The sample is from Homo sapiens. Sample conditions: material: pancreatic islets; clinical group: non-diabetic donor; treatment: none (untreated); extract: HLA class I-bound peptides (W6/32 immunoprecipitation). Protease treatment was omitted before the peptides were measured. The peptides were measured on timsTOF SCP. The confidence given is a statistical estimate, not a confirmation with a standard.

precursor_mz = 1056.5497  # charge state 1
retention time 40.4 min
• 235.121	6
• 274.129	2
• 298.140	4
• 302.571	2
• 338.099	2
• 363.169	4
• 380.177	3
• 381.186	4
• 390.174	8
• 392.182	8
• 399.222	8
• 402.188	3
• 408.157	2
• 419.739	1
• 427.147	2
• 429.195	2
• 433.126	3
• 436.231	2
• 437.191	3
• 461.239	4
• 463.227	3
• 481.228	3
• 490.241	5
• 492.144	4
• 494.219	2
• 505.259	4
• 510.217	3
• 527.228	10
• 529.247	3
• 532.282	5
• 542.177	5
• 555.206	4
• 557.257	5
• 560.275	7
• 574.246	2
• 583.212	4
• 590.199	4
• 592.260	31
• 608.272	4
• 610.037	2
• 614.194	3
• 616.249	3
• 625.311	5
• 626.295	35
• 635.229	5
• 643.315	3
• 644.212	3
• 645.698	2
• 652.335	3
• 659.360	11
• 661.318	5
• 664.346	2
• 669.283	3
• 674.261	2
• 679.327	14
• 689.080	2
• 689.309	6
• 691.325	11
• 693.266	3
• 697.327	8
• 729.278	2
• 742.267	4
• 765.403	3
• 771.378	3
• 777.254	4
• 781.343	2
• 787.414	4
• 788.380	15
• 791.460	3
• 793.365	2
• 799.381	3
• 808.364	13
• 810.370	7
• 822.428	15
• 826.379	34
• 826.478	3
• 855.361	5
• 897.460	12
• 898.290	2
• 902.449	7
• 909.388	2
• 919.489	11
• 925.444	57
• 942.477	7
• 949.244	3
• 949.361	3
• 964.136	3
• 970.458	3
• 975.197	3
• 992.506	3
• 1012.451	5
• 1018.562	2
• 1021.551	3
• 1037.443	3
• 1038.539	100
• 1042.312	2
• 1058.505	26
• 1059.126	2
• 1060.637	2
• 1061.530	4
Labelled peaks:
b2: 235.121
internal PYE: 390.174
internal YEV: 392.182
internal VAEV: 399.222
internal EVAE: 429.195
internal YEVA: 463.227
b4: 527.228
internal PYEVA: 560.275
b5: 626.295
y6: 659.360
b6-H2O: 679.327
internal PYEVAE: 689.309
b6: 697.327
b7-H2O: 808.364
y7: 822.428
b7: 826.379
a8: 897.460
y8: 919.489
b8: 925.444
p-H2O: 1038.539
First choice: HPYEVAEVI, 99%
PTMs: none; Precursor error: +12.9 ppm; Intensity explained: 53%; Bond coverage: 8 of 8; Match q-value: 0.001; Protein match: Protein CutA (CUTA, O60888); Neutral mass: 1055.542 Da